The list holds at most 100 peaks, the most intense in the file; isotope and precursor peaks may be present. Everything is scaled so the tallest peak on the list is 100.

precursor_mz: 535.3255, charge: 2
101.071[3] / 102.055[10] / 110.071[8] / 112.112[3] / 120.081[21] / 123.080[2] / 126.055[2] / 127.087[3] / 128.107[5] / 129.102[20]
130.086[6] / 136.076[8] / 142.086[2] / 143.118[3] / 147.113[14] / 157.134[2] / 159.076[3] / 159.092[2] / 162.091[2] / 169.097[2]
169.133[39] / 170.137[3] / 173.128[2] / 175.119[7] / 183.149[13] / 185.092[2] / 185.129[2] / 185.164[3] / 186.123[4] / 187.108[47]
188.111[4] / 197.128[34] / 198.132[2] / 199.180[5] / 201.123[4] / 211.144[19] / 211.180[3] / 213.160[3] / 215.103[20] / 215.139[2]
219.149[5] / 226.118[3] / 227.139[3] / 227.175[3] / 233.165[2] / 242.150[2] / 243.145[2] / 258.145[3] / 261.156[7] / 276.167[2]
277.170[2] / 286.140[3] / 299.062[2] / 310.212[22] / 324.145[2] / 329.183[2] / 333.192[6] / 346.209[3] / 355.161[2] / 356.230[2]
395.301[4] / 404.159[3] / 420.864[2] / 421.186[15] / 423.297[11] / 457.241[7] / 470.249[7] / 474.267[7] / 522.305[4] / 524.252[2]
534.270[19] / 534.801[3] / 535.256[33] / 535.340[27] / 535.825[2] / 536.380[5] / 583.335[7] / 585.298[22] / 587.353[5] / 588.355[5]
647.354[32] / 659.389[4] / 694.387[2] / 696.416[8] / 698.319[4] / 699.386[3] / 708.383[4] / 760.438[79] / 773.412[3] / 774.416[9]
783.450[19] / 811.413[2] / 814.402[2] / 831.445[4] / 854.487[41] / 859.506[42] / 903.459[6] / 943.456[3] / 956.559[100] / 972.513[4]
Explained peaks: 956.559 y8 | 760.438 y6 | 859.506 y7 | 169.133 PV-CO internal | 197.128 PV internal | 647.354 y5 | 310.212 b3 | 129.102 y1-H2O | 211.144 b2 | 421.186 y3 | 147.113 y1 | 183.149 a2 | 423.297 b4 | 261.156 y2 | 130.086 y1-NH3 | 199.180 LL-CO internal | 536.380 PVLLL internal | 395.301 a4 | 213.160 VL internal | 185.164 VL-CO internal | 227.175 LL internal | 404.159 y3-NH3 | 170.137 PV-CO internal isotope | 243.145 y2-H2O | 198.132 PV internal isotope
Proposed peptide: IPVLLLC[Carbamidomethyl]NK - 0.99
PTMs: carbamidomethylation on C7
Molecular formula: C49H88N12O12S
Precursor error: -0.1 ppm
Intensity explained: 50%
Cleavages seen: 7 of 8
Observed mass: 1068.636 Da
Order not shown by the fragments: none

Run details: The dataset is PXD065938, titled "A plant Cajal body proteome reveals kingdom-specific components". The specimen is from Nicotiana benthamiana. Conditions of this sample: material: leaf nuclear fractions and isolated Cajal bodies; extract: fluorescence-activated sorted nuclei and particles, crosslink reversed; method: label-free, Orbitrap Exploris 480, top20 HCD; pooled peak list. Proteins were cut into peptides with trypsin. Peaks come from MaxQuant's processed lists, in which most multiply charged fragments are given as 1+.